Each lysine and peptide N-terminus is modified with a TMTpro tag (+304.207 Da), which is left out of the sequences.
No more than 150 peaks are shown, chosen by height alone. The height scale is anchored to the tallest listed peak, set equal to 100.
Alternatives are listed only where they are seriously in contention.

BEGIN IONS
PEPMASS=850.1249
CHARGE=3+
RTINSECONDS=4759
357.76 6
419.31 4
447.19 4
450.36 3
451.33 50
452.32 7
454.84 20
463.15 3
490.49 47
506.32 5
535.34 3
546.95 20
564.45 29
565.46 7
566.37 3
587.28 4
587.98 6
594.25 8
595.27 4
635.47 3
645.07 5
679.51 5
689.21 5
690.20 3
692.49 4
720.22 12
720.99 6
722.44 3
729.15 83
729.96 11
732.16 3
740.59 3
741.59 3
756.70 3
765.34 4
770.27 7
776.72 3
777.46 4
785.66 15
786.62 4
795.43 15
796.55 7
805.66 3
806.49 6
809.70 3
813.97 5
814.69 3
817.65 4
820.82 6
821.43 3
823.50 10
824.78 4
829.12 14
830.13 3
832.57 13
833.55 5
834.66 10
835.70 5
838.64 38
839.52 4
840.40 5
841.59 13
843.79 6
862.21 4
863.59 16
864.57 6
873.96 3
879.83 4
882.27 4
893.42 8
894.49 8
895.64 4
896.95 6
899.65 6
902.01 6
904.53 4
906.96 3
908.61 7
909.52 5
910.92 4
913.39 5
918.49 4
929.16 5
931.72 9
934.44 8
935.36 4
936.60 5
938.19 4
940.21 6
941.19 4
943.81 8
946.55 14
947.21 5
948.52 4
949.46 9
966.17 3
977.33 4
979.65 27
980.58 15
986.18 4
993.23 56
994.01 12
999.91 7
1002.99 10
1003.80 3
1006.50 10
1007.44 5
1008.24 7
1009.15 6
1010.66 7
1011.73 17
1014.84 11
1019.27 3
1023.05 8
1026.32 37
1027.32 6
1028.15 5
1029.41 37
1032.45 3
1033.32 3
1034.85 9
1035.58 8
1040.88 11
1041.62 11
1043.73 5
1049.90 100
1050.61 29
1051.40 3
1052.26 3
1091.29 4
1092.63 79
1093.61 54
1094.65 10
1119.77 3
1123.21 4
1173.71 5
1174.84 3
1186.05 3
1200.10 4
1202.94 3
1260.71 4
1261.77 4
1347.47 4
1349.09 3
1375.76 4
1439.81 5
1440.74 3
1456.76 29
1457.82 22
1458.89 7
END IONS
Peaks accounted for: 451.33 is y1 +K; 564.45 is y2 +L; 692.49 is y3 +Q; 806.49 is y4 +N; 863.59 is y5 +G; 1010.66 is y6 +M[Oxidation]; 1173.71 is y7 +Y; 1456.76 is y10 +PAD; 729.15 is y10++; 785.66 is y11++ +L; 535.34 is b2 +ET; 795.43 is b4 +PY; 908.61 is b5 +L; 454.84 is b5++; 979.65 is b6 +A; 490.49 is b6++; 1092.63 is b7 +L; 546.95 is b7++; 1260.71 is b9 +PA; 1375.76 is b10 +D; 993.23 is b15++; 1049.90 is b16++ +L; 834.66 is b12-H2O++; 452.32 is y1 M+1; 565.46 is y2 M+1; 796.55 is b4 M+1; 864.57 is y5 M+1; 980.58 is b6 M+1; 1093.61 is b7 M+1; 1174.84 is y7 M+1; 1261.77 is b9 M+1; 1457.82 is y10 M+1
Putative peptide: ETPYLALPADYM[Oxidation]GNQLK
P(correct): 0.99
Backbone bonds with an ion: 13 of 16
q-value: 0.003
Protein match: Terribly reduced optic lobes, isoform BD (trol, A0ACD4DAU3)
Residues: 1745-1761
Taxon: Drosophila melanogaster
Order not fixed by the main ion series: E1-T2, P3-Y4, P8-A9

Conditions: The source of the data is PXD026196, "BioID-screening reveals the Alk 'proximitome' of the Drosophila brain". Derived from Drosophila melanogaster. The sample: material: larval brain; extract: streptavidin pull-down of biotinylated proteins. Proteolysis: trypsin. Instrument: Orbitrap Fusion Lumos (fragmentation by CID). Expect fragment mass errors of up to 0.5 m/z.